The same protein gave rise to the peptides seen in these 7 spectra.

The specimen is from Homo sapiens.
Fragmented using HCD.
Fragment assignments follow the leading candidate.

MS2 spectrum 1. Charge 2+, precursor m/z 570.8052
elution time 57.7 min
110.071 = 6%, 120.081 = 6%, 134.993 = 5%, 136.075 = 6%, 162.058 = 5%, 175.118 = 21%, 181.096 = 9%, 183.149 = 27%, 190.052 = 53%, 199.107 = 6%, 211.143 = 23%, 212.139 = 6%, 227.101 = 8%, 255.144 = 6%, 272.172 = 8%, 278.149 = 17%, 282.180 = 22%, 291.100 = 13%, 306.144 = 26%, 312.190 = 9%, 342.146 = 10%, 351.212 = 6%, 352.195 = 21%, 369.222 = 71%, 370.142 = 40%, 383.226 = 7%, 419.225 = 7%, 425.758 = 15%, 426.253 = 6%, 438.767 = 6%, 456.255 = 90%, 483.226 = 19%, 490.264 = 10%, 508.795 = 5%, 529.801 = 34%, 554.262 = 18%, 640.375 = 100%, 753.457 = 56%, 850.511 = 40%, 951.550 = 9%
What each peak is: y6 (640.375), y4 (456.255), y3 (369.222), y7 (753.457), b1 (190.052), y8 (850.511), b3-H2O (370.142), int PL-CO (183.149), int PL (211.143), int PLA (282.180), y1 (175.118), y3-NH3 (352.195), b4-H2O (483.226), b5-H2O (554.262), y8^2+ (425.758), b2 (291.100), int TP-H2O (181.096), int TPL (312.190), y9 (951.550), y2 (272.172), b2-CH4SO (227.101), int TPLA (383.226), y2-NH3 (255.144), y3-H2O (351.212), int TP (199.107), a1 (162.058)
Leading candidate: [+42.0106]-M[+15.9949]TPLALSPPR (0.99)

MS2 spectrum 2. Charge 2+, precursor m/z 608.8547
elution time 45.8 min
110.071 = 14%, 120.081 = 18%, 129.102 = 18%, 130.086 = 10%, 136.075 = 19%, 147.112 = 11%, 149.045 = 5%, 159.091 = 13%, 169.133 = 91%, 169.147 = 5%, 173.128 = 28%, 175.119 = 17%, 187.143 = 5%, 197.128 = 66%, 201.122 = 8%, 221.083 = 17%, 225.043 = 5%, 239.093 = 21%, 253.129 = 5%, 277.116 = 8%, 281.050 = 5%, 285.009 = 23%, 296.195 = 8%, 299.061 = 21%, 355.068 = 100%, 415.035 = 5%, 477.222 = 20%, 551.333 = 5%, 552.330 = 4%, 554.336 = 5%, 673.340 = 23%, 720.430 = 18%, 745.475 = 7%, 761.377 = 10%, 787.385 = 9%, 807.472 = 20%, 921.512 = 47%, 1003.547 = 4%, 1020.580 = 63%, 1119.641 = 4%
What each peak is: a2 (169.133), b2 (197.128), y9 (1020.580), y8 (921.512), int SI-CO (173.128), y7 (807.472), imm(Y) (136.075), y6 (720.430), y1 (175.119), int SI (201.122), b3 (296.195), y10 (1119.641), y9-NH3 (1003.547)
Leading candidate: PVVNSIGYVLR (0.99)

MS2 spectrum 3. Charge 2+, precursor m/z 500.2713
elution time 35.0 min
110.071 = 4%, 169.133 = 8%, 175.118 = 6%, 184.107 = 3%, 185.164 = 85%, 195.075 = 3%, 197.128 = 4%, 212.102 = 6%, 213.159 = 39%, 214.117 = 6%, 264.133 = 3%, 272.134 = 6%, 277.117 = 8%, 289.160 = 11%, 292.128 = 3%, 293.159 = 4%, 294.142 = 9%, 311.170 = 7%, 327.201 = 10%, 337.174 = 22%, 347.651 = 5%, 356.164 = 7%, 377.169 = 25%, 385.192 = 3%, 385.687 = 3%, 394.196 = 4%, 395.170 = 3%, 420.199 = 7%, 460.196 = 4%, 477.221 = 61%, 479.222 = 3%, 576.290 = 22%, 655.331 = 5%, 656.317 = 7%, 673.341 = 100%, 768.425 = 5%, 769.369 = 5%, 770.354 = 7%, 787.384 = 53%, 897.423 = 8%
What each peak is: y6 (673.341), a2 (185.164), y4 (477.221), y7 (787.384), b2 (213.159), y5 (576.290), y6^2+ (337.174), y2 (289.160), b3 (327.201), int PV-CO (169.133), y6-NH3 (656.317), y7-NH3 (770.354), int VNP (311.170), y3 (420.199), y1 (175.118), y2-NH3 (272.134), int NP (212.102), int VN (214.117), int PV (197.128), y4-NH3 (460.196), y7^2+ (394.196), int NP-CO (184.107), int PVGM (385.192)
Leading candidate: LVNPVGMNR (0.99)

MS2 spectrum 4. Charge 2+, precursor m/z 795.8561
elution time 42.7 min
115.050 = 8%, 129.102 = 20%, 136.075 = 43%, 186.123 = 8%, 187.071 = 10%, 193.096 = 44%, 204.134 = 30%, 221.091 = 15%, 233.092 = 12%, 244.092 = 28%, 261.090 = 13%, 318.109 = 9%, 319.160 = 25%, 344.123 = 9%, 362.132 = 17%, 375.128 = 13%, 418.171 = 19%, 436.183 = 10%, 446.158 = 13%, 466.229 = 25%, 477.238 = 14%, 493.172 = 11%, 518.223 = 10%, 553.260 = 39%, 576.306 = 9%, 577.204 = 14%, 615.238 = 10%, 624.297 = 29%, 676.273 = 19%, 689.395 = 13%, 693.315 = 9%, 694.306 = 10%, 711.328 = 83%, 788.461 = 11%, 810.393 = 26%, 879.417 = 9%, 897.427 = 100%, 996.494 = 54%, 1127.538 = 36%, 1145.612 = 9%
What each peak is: y9 (897.427), y7 (711.328), y10 (996.494), a2 (193.096), imm(Y) (136.075), y5 (553.260), y11 (1127.538), y2 (204.134), y6 (624.297), int GGE (244.092), y8 (810.393), y3 (319.160), y4 (466.229), y1-H2O (129.102), b7-H2O (676.273), b2 (221.091), b6-H2O (577.204), int EM (261.090), int GE (187.071), y7-NH3 (694.306), int GEM (318.109), y7-H2O (693.315), y9-H2O (879.417), y2-H2O (186.123), int GG (115.050)
Leading candidate: GYGGEMVSVSASFDGK (0.99)

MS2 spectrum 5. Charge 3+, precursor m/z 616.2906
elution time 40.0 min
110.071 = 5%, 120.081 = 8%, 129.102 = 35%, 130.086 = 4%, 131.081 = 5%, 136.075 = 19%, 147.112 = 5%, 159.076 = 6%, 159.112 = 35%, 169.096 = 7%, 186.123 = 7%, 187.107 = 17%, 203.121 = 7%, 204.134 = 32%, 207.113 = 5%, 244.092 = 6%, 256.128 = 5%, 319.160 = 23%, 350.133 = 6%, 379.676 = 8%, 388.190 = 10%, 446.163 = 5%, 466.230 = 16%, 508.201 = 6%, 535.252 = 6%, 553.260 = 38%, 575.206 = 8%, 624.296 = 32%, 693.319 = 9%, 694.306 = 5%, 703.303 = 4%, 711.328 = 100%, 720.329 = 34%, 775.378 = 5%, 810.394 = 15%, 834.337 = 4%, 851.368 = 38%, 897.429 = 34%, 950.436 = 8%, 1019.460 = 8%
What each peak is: y7 (711.328), y5 (553.260), b8 (851.368), y1-H2O (129.102), b7 (720.329), y9 (897.429), y6 (624.296), y2 (204.134), y3 (319.160), imm(Y) (136.075), y2-NH3 (187.107), y4 (466.230), y8 (810.394), y7-H2O (693.319), b9 (950.436), b2-H2O^2+ (120.081), b10-H2O (1019.460), y2-H2O (186.123), int GGE (244.092), y5-H2O (535.252), int SFD (350.133), int SA (159.076), y1 (147.112), y7-NH3 (694.306), int SA-CO (131.081), y1-NH3 (130.086), b8-NH3 (834.337), b7-NH3 (703.303)
Leading candidate: KQGYGGEMVSVSASFDGK (0.99)

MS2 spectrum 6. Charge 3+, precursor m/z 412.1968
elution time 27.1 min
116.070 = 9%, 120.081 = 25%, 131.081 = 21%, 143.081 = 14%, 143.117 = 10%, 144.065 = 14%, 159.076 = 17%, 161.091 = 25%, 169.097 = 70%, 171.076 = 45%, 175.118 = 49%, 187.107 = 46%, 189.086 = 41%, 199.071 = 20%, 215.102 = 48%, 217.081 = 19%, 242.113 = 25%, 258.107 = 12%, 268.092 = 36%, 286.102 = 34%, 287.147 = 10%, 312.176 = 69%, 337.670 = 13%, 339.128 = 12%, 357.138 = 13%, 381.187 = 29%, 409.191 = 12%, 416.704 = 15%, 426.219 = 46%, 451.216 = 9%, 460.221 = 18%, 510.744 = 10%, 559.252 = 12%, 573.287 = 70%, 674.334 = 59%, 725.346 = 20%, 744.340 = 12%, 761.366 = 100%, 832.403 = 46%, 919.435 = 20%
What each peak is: y6 (761.366), y4 (573.287), y2 (312.176), y5 (674.334), y1 (175.118), b2 (215.102), y7 (832.403), y3 (426.219), a2 (187.107), int TS-H2O (171.076), int TS (189.086), y6^2+ (381.187), imm(F) (120.081), int TS-CO (161.091), int SA-CO (131.081), y8 (919.435), int DT-H2O (199.071), int DT (217.081), y8^2+ (460.221), int SA (159.076), y7^2+ (416.704), y5^2+ (337.670), y6-NH3 (744.340), y3-NH3 (409.191), y10-H2O^2+ (559.252), y9^2+ (510.744), y4^2+ (287.147), y8-H2O^2+ (451.216)
Leading candidate: VDTSASTFNHR (0.99)

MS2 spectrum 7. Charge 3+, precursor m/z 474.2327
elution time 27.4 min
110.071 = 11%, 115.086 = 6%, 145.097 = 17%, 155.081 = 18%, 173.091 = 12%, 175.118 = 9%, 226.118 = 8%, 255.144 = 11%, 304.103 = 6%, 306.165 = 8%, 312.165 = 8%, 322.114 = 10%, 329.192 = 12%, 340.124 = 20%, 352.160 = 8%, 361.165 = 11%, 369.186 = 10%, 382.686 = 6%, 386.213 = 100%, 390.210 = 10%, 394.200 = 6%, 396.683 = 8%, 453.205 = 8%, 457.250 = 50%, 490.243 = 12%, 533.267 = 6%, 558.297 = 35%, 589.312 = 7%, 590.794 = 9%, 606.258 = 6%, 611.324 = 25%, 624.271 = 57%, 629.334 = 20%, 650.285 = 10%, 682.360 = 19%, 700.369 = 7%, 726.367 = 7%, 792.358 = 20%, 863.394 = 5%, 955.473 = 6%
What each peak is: y4 (386.213), b7 (624.271), y5 (457.250), y6 (558.297), y7-H2O (611.324), b9 (792.358), y7 (629.334), b3 (340.124), y8-H2O (682.360), int GP (155.081), int AT-CO (145.097), y3 (329.192), int AT (173.091), y2-NH3 (255.144), b8^2+ (361.165), imm(H) (110.071), y9-H2O^2+ (390.210), b3-H2O (322.114), y4-NH3 (369.186), y1 (175.118), b8-H2O^2+ (352.160), int GPA (226.118), b9^2+ (396.683), y7-H2O^2+ (306.165), b4 (453.205), y3-NH3 (312.165), y8 (700.369), b7-H2O (606.258), b10 (863.394)
Leading candidate: DSHLGGGPAATAGGPR (0.99)

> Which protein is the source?
Sex comb on midleg-like protein 4 (SCML4, Q8N228).

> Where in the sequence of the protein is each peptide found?
MTPLALSPPR (59-68), KQGYGGEMVSVSASFDGK (153-170), GYGGEMVSVSASFDGK (155-170), PVVNSIGYVLR (177-187), LVNPVGMNR (237-245), VDTSASTFNHR (248-258), DSHLGGGPAATAGGPR (276-291).

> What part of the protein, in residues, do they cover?
Residues covered: 75; residues in the protein: 414; coverage: 18%.